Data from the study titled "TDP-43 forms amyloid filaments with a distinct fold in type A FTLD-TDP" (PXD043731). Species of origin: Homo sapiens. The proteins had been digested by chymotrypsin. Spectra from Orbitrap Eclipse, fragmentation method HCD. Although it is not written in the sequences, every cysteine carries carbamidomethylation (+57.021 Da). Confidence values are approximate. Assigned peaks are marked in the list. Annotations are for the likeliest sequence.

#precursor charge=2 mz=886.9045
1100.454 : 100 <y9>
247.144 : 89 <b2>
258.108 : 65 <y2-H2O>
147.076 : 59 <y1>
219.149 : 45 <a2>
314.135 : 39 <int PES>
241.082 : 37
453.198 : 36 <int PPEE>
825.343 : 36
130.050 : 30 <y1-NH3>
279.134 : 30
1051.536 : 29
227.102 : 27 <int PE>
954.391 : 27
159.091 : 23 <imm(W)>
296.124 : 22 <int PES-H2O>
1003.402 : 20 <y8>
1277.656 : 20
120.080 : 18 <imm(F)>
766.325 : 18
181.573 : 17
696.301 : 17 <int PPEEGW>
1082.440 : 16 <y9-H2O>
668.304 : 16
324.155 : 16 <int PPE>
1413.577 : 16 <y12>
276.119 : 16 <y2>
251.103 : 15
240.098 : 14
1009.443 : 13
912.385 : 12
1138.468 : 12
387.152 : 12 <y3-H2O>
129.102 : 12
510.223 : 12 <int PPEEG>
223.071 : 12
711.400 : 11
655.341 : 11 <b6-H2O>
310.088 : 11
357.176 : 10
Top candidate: VFLPESPPEEGWEEQ
Estimated confidence: 0.90
Modifications: none
Theoretical neutral mass: 1771.7941 Da
Matched intensity: 66%
Protein match: ATP-dependent 6-phosphofructokinase, platelet type (PFKP, Q01813)
Taxon: Homo sapiens
Precursor neutral mass: 1771.794 Da
Termini: one end was not made by the enzyme
Stretches of unproven order: V1-F2, P4-S6, P8-E13